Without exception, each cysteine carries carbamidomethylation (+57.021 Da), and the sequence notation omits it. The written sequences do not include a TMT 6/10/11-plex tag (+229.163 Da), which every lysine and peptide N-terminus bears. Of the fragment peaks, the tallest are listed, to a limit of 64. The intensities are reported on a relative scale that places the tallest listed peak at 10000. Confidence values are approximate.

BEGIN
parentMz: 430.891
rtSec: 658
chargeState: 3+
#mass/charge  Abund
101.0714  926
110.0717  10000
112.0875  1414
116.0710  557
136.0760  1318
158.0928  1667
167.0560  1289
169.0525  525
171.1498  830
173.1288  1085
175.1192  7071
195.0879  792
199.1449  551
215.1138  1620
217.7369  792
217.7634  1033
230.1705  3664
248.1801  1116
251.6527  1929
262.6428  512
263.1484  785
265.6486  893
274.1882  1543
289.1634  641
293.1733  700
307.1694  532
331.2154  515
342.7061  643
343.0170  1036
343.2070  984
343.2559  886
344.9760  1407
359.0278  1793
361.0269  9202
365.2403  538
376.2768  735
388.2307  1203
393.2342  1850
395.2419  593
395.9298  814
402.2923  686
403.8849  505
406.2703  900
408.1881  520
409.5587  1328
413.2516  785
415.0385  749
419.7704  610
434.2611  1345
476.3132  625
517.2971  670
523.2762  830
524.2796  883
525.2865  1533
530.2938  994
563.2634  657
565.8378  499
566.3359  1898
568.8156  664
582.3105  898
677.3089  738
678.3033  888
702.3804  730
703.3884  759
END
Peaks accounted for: [(175.1192, "y1"), (289.1634, "y2"), (388.2307, "y3"), (525.2865, "y4"), (263.1484, "y4++"), (582.3105, "y5"), (434.2611, "b2"), (158.0928, "y1-NH3"), (517.2971, "b3-CH4SO"), (702.3804, "b5-CH4SO"), (406.2703, "a2"), (409.5587, "prec-CH4SO+++"), (101.0714, "imm(Q)"), (110.0717, "imm(H)"), (112.0875, "imm(R-NH3)"), (230.1705, "cleaved tag")]
Candidate: GFM[Oxidation]QGHVNR
Probability correct: 99%
Alternatives: none in contention
Modified residues: oxidation on M3; Formula: C52[13C]4H88N17[15N]O15S; Calculated monoisotopic mass: 1289.6502 Da; Intensity explained: 40%; Bond coverage: 6 of 8; Protein's organism: Rattus norvegicus; Precursor neutral mass: 1289.651 Da

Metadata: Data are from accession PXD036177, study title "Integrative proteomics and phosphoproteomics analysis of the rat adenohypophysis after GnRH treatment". The biological source of the sample is Rattus norvegicus. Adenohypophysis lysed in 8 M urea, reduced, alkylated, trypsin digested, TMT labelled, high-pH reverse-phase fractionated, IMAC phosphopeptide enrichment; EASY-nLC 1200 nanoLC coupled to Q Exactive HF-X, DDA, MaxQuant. The protease here was trypsin. For these spectra the fragmentation method was HCD.